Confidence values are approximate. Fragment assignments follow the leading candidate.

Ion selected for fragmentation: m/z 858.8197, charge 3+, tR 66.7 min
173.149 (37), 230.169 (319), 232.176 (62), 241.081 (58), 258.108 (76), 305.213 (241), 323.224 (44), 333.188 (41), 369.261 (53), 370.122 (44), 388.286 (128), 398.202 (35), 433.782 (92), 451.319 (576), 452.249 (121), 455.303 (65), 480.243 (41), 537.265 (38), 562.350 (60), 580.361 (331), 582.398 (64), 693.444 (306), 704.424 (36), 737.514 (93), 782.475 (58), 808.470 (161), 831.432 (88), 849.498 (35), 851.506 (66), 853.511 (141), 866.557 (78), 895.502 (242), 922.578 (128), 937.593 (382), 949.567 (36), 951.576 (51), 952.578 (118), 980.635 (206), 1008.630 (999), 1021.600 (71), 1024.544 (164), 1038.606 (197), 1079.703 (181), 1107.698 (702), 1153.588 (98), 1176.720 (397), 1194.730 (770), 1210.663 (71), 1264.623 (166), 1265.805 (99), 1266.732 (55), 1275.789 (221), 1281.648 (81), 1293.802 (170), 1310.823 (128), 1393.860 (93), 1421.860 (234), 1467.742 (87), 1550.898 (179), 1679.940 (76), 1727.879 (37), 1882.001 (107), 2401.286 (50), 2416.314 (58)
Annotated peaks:
258.11 int QE
305.21 cleaved tag
369.26 b1 2+
433.78 b2 2+
451.32 y1
562.35 y2-H2O
580.36 y2
693.44 y3
737.51 b1
808.47 y4
866.56 b2
895.50 y5
937.59 b3
980.64 a4
1008.63 b4
1024.54 y6
1079.70 a5
1107.70 b5
1153.59 y7
1176.72 b6-H2O
1194.73 b6
1264.62 y8-NH3
1265.81 a7
1275.79 b7-H2O
1281.65 y8
1293.80 b7
1393.86 a8
1421.86 b8
1467.74 y10
1550.90 b9
1679.94 b10
1882.00 b12
Top candidate: (+304.21)-K(+304.21)EAAVSVQEESDLEK(+304.21) (firm)
Chemical formula: C93[13C]21H191N21[15N]6O38; Calculated mass: 2573.4370 Da; Explained intensity: 75%; Backbone bonds with an ion: 14 of 14; Protein: Cytoplasmic dynein 1 intermediate chain 2 (Dync1i2, O88487); Species: Mus musculus; Neutral mass: 2573.437 Da

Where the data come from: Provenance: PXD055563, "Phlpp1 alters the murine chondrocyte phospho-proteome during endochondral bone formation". Organism: Mus musculus. The sample: material: chondrocytes; extract: total protein (unenriched); fraction: 11. Protease: trypsin. The instrument in this experiment was Orbitrap Fusion Lumos.